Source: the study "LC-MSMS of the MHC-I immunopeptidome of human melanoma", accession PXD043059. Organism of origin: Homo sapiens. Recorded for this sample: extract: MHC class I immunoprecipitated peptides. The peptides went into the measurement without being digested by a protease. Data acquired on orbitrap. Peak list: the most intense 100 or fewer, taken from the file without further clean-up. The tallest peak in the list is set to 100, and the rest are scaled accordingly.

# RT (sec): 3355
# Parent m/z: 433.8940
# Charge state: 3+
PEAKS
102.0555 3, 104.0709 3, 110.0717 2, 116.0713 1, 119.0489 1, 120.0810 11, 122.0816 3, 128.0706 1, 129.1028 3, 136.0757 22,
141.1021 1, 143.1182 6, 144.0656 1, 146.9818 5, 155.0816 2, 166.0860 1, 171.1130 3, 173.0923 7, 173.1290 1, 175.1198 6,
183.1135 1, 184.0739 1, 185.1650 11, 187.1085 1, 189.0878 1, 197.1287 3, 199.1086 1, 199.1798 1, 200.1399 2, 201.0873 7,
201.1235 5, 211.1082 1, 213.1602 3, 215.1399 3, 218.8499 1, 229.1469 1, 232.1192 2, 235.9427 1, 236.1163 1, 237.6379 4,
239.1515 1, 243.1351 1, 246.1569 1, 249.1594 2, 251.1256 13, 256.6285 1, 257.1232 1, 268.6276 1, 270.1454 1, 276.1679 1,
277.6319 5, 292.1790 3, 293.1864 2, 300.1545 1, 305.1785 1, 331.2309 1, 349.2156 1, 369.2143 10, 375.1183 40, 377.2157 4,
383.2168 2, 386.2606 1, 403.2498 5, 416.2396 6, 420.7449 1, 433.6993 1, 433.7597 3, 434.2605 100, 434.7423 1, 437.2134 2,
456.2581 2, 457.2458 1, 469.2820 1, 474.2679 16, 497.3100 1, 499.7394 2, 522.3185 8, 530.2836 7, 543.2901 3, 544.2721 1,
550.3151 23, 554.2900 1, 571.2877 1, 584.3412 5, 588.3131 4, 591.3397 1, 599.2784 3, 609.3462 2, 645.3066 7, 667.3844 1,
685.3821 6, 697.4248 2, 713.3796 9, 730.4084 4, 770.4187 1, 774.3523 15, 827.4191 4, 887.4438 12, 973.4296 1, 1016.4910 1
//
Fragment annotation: 774.3523 [y6] | 887.4438 [y7] | 120.0810 [Imm-F] | 185.1650 [a2] | 645.3066 [y5] | 530.2836 [y4] | 175.1198 [y1] | 213.1602 [b2] | 102.0555 [Imm-E] | 110.0717 [Imm-H] | 383.2168 [y3] | 499.7394 [y8-H2O++] | 246.1569 [y2] | 1016.4910 [y8] | 554.2900 [b10-H2O++] | 544.2721 [y9++] | 300.1545 [int. VAE]
Best candidate: IVAEIEDFHAR
Assignment confidence: 99%
Mods: none; Formula: C58H90N16O18; Precursor error: -1.3 ppm; Matched intensity: 18%; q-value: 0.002; Protein match: Mitogen-activated protein kinase 7 (MAPK7, Q13164); Position in protein: 381-391